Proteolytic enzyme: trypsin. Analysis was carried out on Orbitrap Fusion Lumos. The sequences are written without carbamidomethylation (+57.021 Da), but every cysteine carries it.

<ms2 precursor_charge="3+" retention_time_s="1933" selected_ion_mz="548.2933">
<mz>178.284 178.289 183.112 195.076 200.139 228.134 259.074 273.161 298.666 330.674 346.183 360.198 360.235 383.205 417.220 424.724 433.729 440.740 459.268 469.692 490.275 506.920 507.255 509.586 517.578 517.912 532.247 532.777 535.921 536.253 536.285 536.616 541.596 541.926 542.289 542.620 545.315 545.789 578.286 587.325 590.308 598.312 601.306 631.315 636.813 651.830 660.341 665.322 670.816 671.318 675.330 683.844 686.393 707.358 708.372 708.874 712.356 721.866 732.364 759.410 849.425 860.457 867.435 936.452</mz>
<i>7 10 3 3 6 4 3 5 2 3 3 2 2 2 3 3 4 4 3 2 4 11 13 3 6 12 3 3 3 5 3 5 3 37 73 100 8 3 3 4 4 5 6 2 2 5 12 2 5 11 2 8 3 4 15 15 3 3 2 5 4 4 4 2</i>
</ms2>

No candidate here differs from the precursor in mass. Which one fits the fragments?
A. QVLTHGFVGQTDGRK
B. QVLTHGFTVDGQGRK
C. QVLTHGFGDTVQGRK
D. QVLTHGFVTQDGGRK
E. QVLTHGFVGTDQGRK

B: QVLTHGFTVDGQGRK. Looking at matched b and y ions, we get 7 for A, 13 for B, 8 for C, 9 for D and 8 for E.

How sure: confident, 99%
Peak annotations: 200.139 a2, 228.134 b2, 273.161 y5(2+), 330.674 y6(2+), 360.235 y3, 383.205 b7-18(2+), 433.729 b8-18(2+), 532.777 y10(2+), 542.289 parent-18(3+), 542.620 parent-17(3+), 545.315 y5, 578.286 b11(2+), 601.306 y11(2+), 651.830 y12(2+), 660.341 y6, 708.372 y13(2+), 708.874 y13(2+) iso1, 759.410 y7, 860.457 y8, 867.435 b8-17